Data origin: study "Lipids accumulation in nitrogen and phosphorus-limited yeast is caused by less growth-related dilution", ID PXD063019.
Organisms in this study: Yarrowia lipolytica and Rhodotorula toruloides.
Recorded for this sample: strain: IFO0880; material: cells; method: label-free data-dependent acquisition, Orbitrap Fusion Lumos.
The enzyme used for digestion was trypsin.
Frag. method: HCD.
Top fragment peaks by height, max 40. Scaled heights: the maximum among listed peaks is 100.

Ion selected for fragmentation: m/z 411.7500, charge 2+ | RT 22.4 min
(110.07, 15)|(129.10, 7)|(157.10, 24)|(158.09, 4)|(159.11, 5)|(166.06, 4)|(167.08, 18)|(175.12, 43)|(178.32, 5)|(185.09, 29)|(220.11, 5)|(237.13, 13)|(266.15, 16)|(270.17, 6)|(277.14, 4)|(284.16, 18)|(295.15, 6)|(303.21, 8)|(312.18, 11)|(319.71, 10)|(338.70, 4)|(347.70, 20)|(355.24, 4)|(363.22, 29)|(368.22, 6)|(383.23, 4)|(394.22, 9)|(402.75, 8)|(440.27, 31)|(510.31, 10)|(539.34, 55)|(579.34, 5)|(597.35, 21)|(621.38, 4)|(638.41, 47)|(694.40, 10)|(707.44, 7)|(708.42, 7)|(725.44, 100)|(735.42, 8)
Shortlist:
#1 PSVVHRK	very strong
Modifications: none; Calculated mass: 821.4872 Da; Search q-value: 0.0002; Observed mass: 821.485 Da; Order taken from the database: none
Ions assigned: imm(H) 110.07, y1-H2O 129.10, a2 157.10, b2-H2O 167.08, b2 185.09, int. VH 237.13, b3-H2O 266.15, y4 2+ 270.17, b3 284.16, y2 303.21, y5 2+ 319.71, b6 2+ 338.70, a4 355.24, y6 2+ 363.22, b4 383.23, p-H2O 2+ 402.75, y3 440.27, y4 539.34, y5-NH3 621.38, y5 638.41, y6-H2O 707.44, y6-NH3 708.42, y6 725.44